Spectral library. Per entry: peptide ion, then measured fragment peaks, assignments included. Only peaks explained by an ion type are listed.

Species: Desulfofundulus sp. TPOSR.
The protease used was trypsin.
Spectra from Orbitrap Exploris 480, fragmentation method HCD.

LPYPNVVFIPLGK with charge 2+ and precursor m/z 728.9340
'120.081': 0.17 "Imm-F"
'129.103': 0.40 "y1-H2O"
'136.076': 0.42 "Imm-Y"
'183.150': 0.33 "a2"
'204.135': 0.36 "y2"
'211.145': 0.58 "b2"
'212.103': 0.17 "internal-PN"
'233.129': 0.27 "internal-PY-CO"
'261.125': 0.20 "internal-PY"
'268.167': 0.08 "internal-PLG"
'311.173': 0.21 "internal-PNV"
'374.209': 0.24 "b3"
'410.243': 0.11 "internal-PNVV"
'414.273': 1.00 "y4"
'527.359': 0.14 "y5"
'542.333': 0.53 "y10++"
'557.310': 0.21 "internal-PNVVF"
'623.864': 0.18 "y11++"
'670.392': 0.26 "internal-PNVVFI"
'672.395': 0.13 "y12++"
'674.428': 0.21 "y6"
'773.496': 0.24 "y7"
'783.454': 0.12 "b7"
'872.571': 0.10 "y8"
'930.512': 0.30 "b8"
'986.610': 0.13 "y9"
'1043.598': 0.25 "b9"
'1083.661': 0.82 "y10"
'1246.721': 0.23 "y11"
Conf.: confident

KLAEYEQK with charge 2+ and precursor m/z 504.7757
'101.107': 0.06 "a1"
'129.103': 1.00 "y1-H2O"
'130.087': 0.09 "y1-NH3"
'136.076': 0.11 "Imm-Y"
'147.113': 0.12 "y1"
'258.143': 0.08 "y2-NH3"
'275.173': 0.09 "y2"
'495.761': 0.64 "prec-H2O++"
'567.282': 0.09 "y4"
'696.311': 0.06 "y5"
'734.366': 0.09 "b6"
'767.360': 0.43 "y6"
'880.442': 0.29 "y7"
Conf.: confident